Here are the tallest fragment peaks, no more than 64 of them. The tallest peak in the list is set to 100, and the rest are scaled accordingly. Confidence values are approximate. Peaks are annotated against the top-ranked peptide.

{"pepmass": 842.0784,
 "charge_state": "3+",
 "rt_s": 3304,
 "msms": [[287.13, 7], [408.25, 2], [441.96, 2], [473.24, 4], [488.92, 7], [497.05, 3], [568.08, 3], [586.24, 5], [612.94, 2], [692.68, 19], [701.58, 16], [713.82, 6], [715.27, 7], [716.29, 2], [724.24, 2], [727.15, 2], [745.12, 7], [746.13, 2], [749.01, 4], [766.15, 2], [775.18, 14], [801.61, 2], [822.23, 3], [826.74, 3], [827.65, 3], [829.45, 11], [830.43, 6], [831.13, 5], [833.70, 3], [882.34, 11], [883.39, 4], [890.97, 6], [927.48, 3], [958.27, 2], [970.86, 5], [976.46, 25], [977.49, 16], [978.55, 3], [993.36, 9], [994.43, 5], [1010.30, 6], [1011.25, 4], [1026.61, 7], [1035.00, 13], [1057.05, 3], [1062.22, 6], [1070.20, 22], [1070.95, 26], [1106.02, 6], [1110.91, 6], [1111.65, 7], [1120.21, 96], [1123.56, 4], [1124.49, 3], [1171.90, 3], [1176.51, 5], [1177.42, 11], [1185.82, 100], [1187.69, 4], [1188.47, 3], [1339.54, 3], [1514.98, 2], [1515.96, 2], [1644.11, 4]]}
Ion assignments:
y2 287.13
b2 473.24
b3 586.24
y10 2+ 612.94
b10-H2O 2+ or b10-NH3 2+ 692.68
b10 2+ 701.58
b4 715.27
b4 isotope 716.29
b11-H2O 2+ 749.01
y13 2+ 775.18
b5 829.45
b5 isotope 830.43
y7 882.34
y7 isotope 883.39
b6 976.46
b6 isotope 977.49
y8-NH3 993.36
y8-NH3 isotope 994.43
y8 1010.30
y8 isotope 1011.25
y17 2+ 1026.61
b15 2+ 1035.00
b16 2+ 1070.20
y9 1123.56
y9 isotope 1124.49
Possible peptides:
1. (tmt)-NELENFPLNTIQHC(cam)QAVMH (prob. 0.99)
PTMs: a TMT 6/10/11-plex tag on the N-terminus and carbamidomethylation on C14 | Calculated mass: 2523.2202 Da | Error: -2.7 ppm | Intensity explained: 38% | Protein: Epidermal growth factor receptor kinase substrate 8 (EPS8, Q12929) | Residues: 123-141 | Organism: Homo sapiens | Neutral mass: 2523.213 Da | Specificity: one end was not made by the enzyme

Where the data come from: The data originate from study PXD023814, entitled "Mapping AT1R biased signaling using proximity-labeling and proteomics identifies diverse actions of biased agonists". Organism: Homo sapiens. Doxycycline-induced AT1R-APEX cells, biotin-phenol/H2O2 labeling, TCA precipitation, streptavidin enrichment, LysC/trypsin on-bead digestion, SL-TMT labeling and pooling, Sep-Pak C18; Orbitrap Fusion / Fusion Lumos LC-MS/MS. The sample: material: cells (streptavidin-enriched proximity-labeled proteins); genotype: doxycycline-inducible AT1R-APEX overexpression; extract: biotin-streptavidin enrichment; method: TMT multiplexed labeling, Orbitrap. The digesting enzyme was trypsin. The fragments were produced by CID. Fragments were measured at unit resolution, so match them within 0.5 m/z.